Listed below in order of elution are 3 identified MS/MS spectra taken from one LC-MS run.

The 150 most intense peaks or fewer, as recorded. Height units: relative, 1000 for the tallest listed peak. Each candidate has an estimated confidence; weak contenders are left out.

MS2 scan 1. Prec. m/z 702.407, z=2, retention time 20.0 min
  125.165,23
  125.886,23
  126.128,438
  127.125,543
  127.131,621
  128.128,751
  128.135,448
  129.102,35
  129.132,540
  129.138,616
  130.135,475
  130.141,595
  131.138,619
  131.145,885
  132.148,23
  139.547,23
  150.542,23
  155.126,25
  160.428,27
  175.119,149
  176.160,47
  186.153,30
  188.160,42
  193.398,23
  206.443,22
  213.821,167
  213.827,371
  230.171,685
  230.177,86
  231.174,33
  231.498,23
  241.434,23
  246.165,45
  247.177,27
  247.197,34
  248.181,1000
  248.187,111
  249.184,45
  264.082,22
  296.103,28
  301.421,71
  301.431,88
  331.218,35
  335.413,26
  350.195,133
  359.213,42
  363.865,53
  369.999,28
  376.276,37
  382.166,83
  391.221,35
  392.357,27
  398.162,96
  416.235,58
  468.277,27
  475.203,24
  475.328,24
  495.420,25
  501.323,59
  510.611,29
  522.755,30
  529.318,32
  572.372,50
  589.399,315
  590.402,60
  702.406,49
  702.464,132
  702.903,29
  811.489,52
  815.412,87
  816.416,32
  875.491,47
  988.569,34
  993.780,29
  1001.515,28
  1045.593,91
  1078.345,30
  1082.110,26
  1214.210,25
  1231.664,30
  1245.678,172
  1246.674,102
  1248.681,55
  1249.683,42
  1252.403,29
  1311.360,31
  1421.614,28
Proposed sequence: (+229.16)-EGIGGGN(+0.98)GK(+229.16)R
Reliability: very strong, 99%
Peak assignments: 126.13 reporter ion; 127.13 reporter ion; 127.13 reporter ion; 128.13 reporter ion; 128.14 reporter ion; 129.13 reporter ion; 129.14 reporter ion; 130.14 reporter ion; 130.14 reporter ion; 131.14 reporter ion; 131.15 reporter ion; 132.15 reporter ion M+1; 175.12 y1; 230.17 intact tag; 231.17 intact tag M+1; 331.22 a1; 359.21 b1; 416.24 b2; 501.32 a3; 529.32 b3; 572.37 y3-NH3; 589.40 y3; 590.40 y3 M+1; 702.41 p 2+; 702.90 p 2+ M+1; 815.41 b7; 816.42 b7 M+1; 875.49 y7; 988.57 y8; 1045.59 y9

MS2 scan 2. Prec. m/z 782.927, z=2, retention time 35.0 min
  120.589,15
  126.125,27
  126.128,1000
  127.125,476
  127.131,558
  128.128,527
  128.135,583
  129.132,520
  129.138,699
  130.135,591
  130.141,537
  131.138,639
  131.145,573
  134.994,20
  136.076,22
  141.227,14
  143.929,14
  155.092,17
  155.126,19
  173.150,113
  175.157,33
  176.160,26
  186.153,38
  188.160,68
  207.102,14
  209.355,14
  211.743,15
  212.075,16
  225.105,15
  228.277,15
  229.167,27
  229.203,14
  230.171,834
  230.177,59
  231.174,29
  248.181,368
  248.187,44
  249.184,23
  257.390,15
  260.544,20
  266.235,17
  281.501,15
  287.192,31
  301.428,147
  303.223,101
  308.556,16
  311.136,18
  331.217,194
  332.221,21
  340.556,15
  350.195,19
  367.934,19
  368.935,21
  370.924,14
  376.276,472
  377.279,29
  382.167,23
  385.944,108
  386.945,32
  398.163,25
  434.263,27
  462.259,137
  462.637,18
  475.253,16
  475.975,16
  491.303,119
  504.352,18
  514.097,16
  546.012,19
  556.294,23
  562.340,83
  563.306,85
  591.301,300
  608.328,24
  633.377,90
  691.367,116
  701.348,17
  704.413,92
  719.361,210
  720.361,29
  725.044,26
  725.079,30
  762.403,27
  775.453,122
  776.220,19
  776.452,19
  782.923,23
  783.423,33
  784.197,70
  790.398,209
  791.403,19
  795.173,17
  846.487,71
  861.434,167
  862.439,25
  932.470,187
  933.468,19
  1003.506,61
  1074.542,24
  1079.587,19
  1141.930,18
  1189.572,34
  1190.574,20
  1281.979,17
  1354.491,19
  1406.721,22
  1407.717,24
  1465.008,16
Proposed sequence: (+229.16)-TMEQAAAAAN(+0.98)K(+229.16)
Reliability: very strong, 99%
Peak assignments: 126.13 reporter ion; 126.13 reporter ion; 127.13 reporter ion; 127.13 reporter ion; 128.13 reporter ion; 128.14 reporter ion; 129.13 reporter ion; 129.14 reporter ion; 130.14 reporter ion; 130.14 reporter ion; 131.14 reporter ion; 131.15 reporter ion; 230.17 intact tag; 231.17 intact tag M+1; 303.22 a1; 331.22 b1; 332.22 b1 M+1; 376.28 y1; 377.28 y1 M+1; 434.26 a2; 462.26 b2; 491.30 y2; 562.34 y3; 563.31 a3; 591.30 b3; 633.38 y4; 691.37 a4; 701.35 b4-H2O; 704.41 y5; 719.36 b4; 720.36 b4 M+1; 762.40 a5; 775.45 y6; 776.45 y6 M+1; 782.92 p 2+; 783.42 p 2+ M+1; 790.40 b5; 791.40 b5 M+1; 846.49 y7; 861.43 b6; 862.44 b6 M+1; 932.47 b7; 933.47 b7 M+1; 1003.51 b8; 1074.54 b9; 1189.57 b10; 1190.57 b10 M+1

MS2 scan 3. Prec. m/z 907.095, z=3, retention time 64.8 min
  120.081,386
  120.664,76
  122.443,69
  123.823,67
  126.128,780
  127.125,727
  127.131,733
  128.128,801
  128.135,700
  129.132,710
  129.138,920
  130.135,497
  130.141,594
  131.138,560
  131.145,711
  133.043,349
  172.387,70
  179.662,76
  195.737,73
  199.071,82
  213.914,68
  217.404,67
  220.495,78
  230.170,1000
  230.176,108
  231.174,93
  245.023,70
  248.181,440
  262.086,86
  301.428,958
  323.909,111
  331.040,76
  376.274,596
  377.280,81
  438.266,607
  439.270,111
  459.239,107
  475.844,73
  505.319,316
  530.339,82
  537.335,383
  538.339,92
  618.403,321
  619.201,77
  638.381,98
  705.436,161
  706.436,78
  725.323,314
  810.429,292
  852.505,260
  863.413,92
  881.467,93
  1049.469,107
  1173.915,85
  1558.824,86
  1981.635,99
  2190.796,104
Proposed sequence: (+229.16)-AHVTGDAC(+57.02)DTC(+57.02)EDGFFSLEK(+229.16) with an M+2 precursor
Reliability: very strong, 99%
Peak assignments: 120.08 F immonium; 126.13 reporter ion; 127.13 reporter ion; 127.13 reporter ion; 128.13 reporter ion; 128.14 reporter ion; 129.13 reporter ion; 129.14 reporter ion; 130.14 reporter ion; 130.14 reporter ion; 131.14 reporter ion; 131.15 reporter ion; 133.04 C(cam) immonium; 230.17 intact tag; 231.17 intact tag M+1; 262.09 internal-TC(+57.02); 376.27 y1; 377.28 y1 M+1; 438.27 b2; 439.27 b2 M+1; 505.32 y2; 537.34 b3; 538.34 b3 M+1; 618.40 y3; 638.38 b4; 705.44 y4; 706.44 y4 M+1; 810.43 b6; 852.51 y5; 881.47 b7

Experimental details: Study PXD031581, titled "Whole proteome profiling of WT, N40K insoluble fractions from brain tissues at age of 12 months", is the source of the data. Species sampled: Mus musculus. Hippocampus extracted with RIPA; insoluble pellet in 8 M urea/2% SDS, in-gel digestion, TMT labeling, basic pH RP-HPLC into 80 fractions, 2.5 h C18 nanoLC gradient, Q Exactive HF data-dependent MS/MS. Recorded for this sample: run type: fraction series; material: hippocampus; time: 12 months of age; extract: RIPA-insoluble fraction (8 M urea, 2% SDS); tmt mix: wild type and N40K transgenic; fraction: 35. Digest: trypsin. Peptides were fragmented with HCD and the spectra were recorded on Q Exactive HF.